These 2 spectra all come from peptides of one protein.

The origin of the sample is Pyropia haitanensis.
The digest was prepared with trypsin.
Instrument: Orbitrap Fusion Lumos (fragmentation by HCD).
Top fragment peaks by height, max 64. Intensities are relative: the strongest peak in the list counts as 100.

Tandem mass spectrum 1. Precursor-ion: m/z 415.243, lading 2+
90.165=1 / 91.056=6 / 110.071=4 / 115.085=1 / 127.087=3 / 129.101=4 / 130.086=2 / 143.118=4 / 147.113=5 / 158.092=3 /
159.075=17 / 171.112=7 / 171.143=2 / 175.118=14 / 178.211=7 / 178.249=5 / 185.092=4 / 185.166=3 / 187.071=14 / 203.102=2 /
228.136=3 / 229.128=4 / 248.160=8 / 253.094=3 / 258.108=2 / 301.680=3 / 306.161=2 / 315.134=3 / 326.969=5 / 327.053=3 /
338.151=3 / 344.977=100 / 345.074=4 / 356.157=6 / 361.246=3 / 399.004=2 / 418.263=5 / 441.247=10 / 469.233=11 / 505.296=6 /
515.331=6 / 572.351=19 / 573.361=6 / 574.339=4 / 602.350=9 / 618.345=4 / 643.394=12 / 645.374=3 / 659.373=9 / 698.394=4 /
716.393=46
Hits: {"IGGPSGITK": "99%"}
Assigned peaks: 147.113 is y1, 248.160 is y2, 361.246 is y3, 418.263 is y4, 505.296 is y5, 602.350 is y6, 301.680 is y6^2, 659.373 is y7, 716.393 is y8, 171.112 is b2, 228.136 is b3, 469.233 is b6, 129.101 is y1-18, 130.086 is y1-17, 698.394 is y8-18, 143.118 is a2, 441.247 is a6

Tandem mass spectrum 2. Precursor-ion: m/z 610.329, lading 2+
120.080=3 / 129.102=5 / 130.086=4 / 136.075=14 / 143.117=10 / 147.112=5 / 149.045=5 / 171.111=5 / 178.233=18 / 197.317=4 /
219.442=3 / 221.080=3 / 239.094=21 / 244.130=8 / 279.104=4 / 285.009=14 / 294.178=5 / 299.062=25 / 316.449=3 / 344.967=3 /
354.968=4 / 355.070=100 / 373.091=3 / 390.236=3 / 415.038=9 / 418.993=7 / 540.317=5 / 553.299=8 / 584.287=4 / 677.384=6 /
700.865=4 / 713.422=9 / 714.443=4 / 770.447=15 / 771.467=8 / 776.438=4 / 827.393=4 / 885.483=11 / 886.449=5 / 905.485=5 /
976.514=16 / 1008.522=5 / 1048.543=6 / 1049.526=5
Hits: {"SGVAEVHFVFK": "99%"}
Assigned peaks: 147.112 is y1, 294.178 is y2, 540.317 is y4, 677.384 is y5, 776.438 is y6, 905.485 is y7, 976.514 is y8, 244.130 is b3, 827.393 is b8, 129.102 is y1-18, 130.086 is y1-17, 120.080 is F immonium

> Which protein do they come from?
Uncharacterized protein (I4F81_000204, A0ACC3BI88, Pyropia yezoensis).